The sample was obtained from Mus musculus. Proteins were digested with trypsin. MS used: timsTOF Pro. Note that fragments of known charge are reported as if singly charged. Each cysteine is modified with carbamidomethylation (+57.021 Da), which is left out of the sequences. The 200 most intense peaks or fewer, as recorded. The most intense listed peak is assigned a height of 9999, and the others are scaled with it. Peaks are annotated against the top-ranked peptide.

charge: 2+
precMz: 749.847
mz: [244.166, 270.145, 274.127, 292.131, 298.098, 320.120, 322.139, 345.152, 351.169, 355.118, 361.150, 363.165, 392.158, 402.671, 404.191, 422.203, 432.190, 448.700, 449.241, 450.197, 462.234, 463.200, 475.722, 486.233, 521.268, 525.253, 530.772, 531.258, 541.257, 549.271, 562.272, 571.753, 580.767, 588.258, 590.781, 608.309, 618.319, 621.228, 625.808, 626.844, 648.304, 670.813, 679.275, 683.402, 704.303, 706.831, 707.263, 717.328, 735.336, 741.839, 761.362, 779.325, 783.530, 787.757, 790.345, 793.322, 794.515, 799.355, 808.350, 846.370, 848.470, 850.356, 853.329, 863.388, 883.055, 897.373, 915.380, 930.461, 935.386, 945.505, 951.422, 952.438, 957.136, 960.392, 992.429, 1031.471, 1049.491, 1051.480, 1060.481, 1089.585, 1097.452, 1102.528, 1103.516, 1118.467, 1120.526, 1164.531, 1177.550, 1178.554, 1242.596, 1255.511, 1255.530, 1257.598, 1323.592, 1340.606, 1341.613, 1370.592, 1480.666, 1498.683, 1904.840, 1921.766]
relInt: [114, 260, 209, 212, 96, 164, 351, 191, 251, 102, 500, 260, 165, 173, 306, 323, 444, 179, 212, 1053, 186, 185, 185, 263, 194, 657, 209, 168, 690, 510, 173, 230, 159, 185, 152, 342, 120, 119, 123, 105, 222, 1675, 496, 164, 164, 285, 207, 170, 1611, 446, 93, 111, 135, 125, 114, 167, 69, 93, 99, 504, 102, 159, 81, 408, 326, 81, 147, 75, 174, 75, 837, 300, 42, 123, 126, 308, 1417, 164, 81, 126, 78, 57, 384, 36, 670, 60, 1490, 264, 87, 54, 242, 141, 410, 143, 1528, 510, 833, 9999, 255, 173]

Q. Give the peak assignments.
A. [(244.166, "y2"), (541.257, "y4"), (735.336, "y6"), (863.388, "y7"), (475.722, "y8++"), (1049.491, "y9"), (525.253, "y9++"), (1120.526, "y10"), (1177.550, "y11"), (1340.606, "y12"), (670.813, "y12++"), (322.139, "b3"), (450.197, "b5"), (549.271, "b6"), (1118.467, "b11"), (1255.530, "b12"), (846.370, "y7-NH3"), (1031.471, "y9-H2O"), (1102.528, "y10-H2O"), (1103.516, "y10-NH3"), (580.767, "y11-NH3++"), (1323.592, "y12-NH3"), (361.150, "b4-H2O"), (432.190, "b5-H2O"), (531.258, "b6-H2O"), (422.203, "a5"), (521.268, "a6"), (1498.683, "p"), (292.131, "internal AYG"), (355.118, "internal GHC"), (363.165, "internal AYGA"), (1178.554, "y11 isotope")]

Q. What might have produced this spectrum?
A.
#1 SAYGAVSQGHCHPK (99%)

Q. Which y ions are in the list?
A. y2, y4, y6, y7, y8, y9, y10, y11 and y12.